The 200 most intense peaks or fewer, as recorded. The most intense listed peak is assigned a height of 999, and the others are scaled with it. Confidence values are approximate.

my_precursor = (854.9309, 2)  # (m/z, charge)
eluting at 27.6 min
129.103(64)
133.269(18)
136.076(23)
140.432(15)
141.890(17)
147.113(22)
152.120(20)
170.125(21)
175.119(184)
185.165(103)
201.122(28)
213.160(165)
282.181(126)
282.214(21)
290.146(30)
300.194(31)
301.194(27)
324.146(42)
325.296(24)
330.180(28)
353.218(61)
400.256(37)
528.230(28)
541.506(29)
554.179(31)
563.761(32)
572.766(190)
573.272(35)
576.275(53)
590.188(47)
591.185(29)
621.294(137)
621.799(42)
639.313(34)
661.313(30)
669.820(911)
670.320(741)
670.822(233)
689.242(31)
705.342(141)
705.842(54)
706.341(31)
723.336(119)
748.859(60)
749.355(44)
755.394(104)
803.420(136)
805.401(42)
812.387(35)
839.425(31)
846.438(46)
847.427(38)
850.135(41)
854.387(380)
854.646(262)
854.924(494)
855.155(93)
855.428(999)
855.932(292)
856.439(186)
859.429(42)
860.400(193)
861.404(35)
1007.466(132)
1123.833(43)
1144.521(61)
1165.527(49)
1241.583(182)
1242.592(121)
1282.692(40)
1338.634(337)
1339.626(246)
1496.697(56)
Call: VLSAPPHFHFGQTN(+0.98)R
Probability correct: 98%
Other contenders: none found
Modified residues: deamidation on N14; Formula: C78H113N23O21; Precursor mass error: -0.5 ppm; Share of listed intensity explained: 56%; Backbone bonds with an ion: 12 of 14; Protein match: Elongation factor 1-gamma (EEF1G, P26641); Protein's organism: Homo sapiens; Observed mass: 1707.847 Da
Peaks accounted for:
175.119  y1
185.165  a2
201.122  int. LS
213.160  b2
282.181  b3-H2O
290.146  y2
300.194  b3
353.218  b4-H2O
563.761  y9-H2O++
572.766  y9++
573.272  y9++ iso1
576.275  y5
621.294  y10++
621.799  y10++ iso1
661.313  y11-NH3++
669.820  y11++
670.320  y11++ iso1
670.822  y11++ iso2
705.342  y12++
705.842  y12++ iso1
706.341  y12++ iso2
723.336  y6
748.859  y13++
749.355  y13++ iso1
805.401  y14++
860.400  y7
861.404  y7 iso1
1007.466  y8
1144.521  y9
1241.583  y10
1242.592  y10 iso1
1338.634  y11
1339.626  y11 iso1
1496.697  y13

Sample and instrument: organism=Homo sapiens. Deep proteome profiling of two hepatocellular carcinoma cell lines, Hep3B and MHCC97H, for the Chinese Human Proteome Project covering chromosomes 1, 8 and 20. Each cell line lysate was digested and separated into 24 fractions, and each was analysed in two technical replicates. The experiment used HCD for fragmentation.